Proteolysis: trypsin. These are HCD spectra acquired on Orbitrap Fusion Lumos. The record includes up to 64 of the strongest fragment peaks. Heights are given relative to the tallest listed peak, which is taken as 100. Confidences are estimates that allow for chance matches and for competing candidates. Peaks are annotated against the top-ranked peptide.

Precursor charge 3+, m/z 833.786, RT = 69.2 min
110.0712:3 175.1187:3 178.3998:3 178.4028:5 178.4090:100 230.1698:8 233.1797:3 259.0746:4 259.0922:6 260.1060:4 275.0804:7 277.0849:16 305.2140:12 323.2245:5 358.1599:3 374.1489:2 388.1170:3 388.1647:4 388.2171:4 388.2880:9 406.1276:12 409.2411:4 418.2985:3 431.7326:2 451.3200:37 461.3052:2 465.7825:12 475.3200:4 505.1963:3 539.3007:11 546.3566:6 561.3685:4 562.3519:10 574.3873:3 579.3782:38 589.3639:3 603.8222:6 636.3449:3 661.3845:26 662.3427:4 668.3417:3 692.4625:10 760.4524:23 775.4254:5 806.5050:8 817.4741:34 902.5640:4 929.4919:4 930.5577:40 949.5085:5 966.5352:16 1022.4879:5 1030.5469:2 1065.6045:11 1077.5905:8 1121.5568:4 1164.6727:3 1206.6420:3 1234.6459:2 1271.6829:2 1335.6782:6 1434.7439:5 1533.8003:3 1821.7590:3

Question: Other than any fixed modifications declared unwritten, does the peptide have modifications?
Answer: Yes, this peptide carries a TMTpro tag on the N-terminus, oxidation on M8, carbamidomethylation on C13 and a TMTpro tag on K17.

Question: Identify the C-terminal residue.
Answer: K, that is, lysine.

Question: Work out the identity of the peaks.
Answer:
m/z 930.5577: b7
m/z 579.3782: y2
m/z 451.3200: y1
m/z 817.4741: b6
m/z 661.3845: b4
m/z 760.4524: b5
m/z 966.5352: y5
m/z 277.0849: internal M(ox)E
m/z 305.2140: tag ion
m/z 406.1276: internal M(ox)EE
m/z 1065.6045: y6
m/z 692.4625: y3
m/z 562.3519: y2-NH3
m/z 1077.5905: b8
m/z 806.5050: y4
m/z 275.0804: internal C(cam)N
m/z 1335.6782: b10
m/z 259.0922: internal EE
m/z 546.3566: b3
m/z 949.5085: y5-NH3
m/z 1434.7439: b11
m/z 561.3685: y2-H2O
m/z 902.5640: a7
m/z 475.3200: b2
m/z 259.0746: internal M(ox)E-H2O
m/z 388.1647: internal C(cam)NI
m/z 260.1060: internal VC(cam)
m/z 1164.6727: y7
m/z 1206.6420: b9
m/z 358.1599: internal EEV
m/z 505.1963: internal M(ox)EEV
m/z 388.1170: internal M(ox)EE-H2O
m/z 374.1489: internal VC(cam)N
m/z 1271.6829: b10-CH4SO

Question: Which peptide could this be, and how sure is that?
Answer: (tmtpro)-GIADVGLM(ox)EEVVC(cam)NIQK(tmtpro), very strong

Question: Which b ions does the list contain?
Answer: b2, b3, b4, b5, b6, b7, b8, b9, b10 and b11.